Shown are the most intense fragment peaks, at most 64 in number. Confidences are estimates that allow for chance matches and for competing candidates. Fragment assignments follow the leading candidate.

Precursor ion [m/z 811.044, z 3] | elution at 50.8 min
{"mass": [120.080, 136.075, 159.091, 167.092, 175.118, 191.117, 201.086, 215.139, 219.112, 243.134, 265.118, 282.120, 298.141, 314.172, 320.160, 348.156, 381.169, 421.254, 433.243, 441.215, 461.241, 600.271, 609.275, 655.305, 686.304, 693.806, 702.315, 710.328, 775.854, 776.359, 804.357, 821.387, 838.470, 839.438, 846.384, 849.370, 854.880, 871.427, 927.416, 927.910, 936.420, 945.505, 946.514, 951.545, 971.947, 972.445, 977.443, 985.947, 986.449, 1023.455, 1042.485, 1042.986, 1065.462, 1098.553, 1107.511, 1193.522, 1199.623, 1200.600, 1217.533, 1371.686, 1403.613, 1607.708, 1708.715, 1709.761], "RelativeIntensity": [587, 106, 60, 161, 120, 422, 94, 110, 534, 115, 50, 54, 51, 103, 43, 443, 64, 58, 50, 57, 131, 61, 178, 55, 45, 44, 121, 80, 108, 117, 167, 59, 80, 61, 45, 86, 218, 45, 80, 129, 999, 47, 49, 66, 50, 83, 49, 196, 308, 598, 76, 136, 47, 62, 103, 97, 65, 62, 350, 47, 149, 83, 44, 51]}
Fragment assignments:
m/z 175.118: y1 +R
m/z 421.254: y3 +FV
m/z 710.328: y5 +C[Carbamidomethyl]E
m/z 936.420: y7 +PE
m/z 1023.455: y8 +S
m/z 1217.533: y9 +H[Carbamidomethyl]
m/z 609.275: y9 2+
m/z 1403.613: y10 +W
m/z 702.315: y10 2+
m/z 775.854: y11 2+ +F
m/z 1607.708: y12 +G
m/z 804.357: y12 2+
m/z 854.880: y13 2+ +T
m/z 985.947: y15 2+ +VY
m/z 1042.485: y16 2+ +L
m/z 219.112: b2 +FA
m/z 348.156: b3 +E
m/z 461.241: b4 +L
m/z 600.271: y9-H2O 2+
m/z 693.806: y10-NH3 2+
m/z 927.416: y14-H2O 2+
m/z 927.910: y14-NH3 2+
m/z 977.443: y15-NH3 2+
m/z 191.117: a2
m/z 320.160: a3
m/z 433.243: a4
m/z 201.086: internal-AE
m/z 215.139: internal-EL-CO
m/z 243.134: internal-EL
m/z 265.118: internal-YT
m/z 282.120: internal-H[Carbamidomethyl]S
m/z 314.172: internal-AEL
m/z 381.169: internal-WH[Carbamidomethyl]
m/z 120.080: immonium F
m/z 136.075: immonium Y
m/z 159.091: immonium W
m/z 776.359: y11 2+ iso1
m/z 986.449: y15 2+ iso1
m/z 1042.986: y16 2+ iso1
Proposed sequence: FAELVYTGFWH[Carbamidomethyl]SPEC[Carbamidomethyl]EFVR 0.90
Modified residues: carbamidomethylation on H11 and carbamidomethylation on C15 | Elemental formula: C114H155N27O31S | Protein match: Argininosuccinate synthase (Ass1, P16460) | Taxon: Mus musculus | Neutral mass: 2430.110 Da

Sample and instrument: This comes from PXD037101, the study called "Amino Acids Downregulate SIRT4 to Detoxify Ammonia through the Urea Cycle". The sample was sourced from Mus musculus. Recorded for this sample: material: liver; extract: carbamyl-lysine peptide immunoenrichment. Digestion of the proteins employed trypsin. Peptides were fragmented with HCD and the spectra were recorded on Orbitrap Fusion Lumos.